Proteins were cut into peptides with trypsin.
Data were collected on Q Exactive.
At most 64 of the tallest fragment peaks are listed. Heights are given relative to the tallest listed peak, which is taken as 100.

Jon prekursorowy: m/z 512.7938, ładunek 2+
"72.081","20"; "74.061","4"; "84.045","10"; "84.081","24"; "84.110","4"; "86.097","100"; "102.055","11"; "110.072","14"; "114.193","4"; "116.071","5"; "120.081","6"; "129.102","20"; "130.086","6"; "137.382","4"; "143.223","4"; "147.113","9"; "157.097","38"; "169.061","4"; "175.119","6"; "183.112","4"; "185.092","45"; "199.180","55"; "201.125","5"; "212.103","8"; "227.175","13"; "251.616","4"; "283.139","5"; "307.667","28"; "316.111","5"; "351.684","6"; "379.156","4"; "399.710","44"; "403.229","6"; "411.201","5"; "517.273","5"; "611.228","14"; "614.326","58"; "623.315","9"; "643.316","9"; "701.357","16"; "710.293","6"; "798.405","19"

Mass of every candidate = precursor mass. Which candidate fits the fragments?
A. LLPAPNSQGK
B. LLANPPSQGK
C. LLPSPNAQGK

Candidate C, LLPSPNAQGK. The counts of b and y ions that match are 5 for A, 4 for B and 9 for C.

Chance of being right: 0.99
Peak identities: 147.113: y1 | 403.229: y4 | 517.273: y5 | 614.326: y6 | 307.667: y6 2+ | 701.357: y7 | 798.405: y8 | 399.710: y8 2+ | 227.175: b2 | 129.102: y1-H2O | 130.086: y1-NH3 | 199.180: a2 | 157.097: int(PS-CO) | 185.092: int(PS) | 212.103: int(PN) | 283.139: int(PNA) | 411.201: int(PNAQ) | 84.045: Imm-Q-NH3 | 84.081: Imm-K-NH3 | 86.097: Imm-L/I